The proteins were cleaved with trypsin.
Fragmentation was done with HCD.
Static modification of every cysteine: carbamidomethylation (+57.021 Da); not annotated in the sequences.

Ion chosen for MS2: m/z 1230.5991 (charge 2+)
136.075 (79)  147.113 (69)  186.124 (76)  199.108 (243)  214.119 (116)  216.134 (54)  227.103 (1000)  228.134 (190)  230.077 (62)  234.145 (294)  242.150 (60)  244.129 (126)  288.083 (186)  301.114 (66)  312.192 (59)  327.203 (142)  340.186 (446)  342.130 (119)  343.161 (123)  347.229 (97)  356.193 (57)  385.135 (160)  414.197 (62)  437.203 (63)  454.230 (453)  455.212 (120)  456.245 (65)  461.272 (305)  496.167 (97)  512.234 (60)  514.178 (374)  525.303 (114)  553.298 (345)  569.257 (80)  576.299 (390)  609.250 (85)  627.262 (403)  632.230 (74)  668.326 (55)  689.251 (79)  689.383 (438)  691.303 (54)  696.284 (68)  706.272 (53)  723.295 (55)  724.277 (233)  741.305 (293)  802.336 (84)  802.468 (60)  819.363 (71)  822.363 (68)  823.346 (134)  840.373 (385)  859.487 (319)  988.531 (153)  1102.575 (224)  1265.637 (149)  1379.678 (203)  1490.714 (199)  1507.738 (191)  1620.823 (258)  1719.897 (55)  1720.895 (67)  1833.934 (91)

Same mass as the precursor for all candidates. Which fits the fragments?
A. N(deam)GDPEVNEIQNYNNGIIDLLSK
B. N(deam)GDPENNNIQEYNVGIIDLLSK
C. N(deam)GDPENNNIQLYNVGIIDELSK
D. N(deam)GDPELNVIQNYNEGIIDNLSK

D, i.e. N(deam)GDPELNVIQNYNEGIIDNLSK. The b and y ions that match come to 6 for A, 6 for B, 6 for C and 22 for D.

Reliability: 99%
Fragment assignments:
  227.103 int PE
  454.230 int PELN
  340.186 int PEL
  689.383 y6+
  627.262 b6+
  576.299 y5+
  840.373 b8+
  514.178 b5+
  553.298 int PELNV
  859.487 y8+
  461.272 y4+
  234.145 y2+
  741.305 b7+
  1620.823 y14+
  199.108 int PE-CO
  724.277 b7-NH3+
  1102.575 y10+
  1379.678 y12+
  1490.714 y13-NH3+
  1507.738 y13+
  228.134 int LN
  288.083 b3+
  385.135 b4+
  988.531 y9+
  1265.637 y11+
  327.203 int LNV
  823.346 b8-NH3+
  343.161 int IDN
  455.212 int DPEL
  342.130 int DPE
  214.119 int NV
  496.167 b5-H2O+
  347.229 y3+
  1833.934 y16+
  609.250 b6-H2O+
  136.075 immonium Y
  186.124 int NV-CO
  147.113 y1+
  822.363 b8-H2O+
  1720.895 y15+ iso1
  301.114 int NEG
  456.245 int ELNV
  230.077 int DN
  414.197 int NEGI
  802.468 y7+
  242.150 int IQ
  356.193 int IQN
  1719.897 y15+
  723.295 b7-H2O+
  216.134 y2-H2O+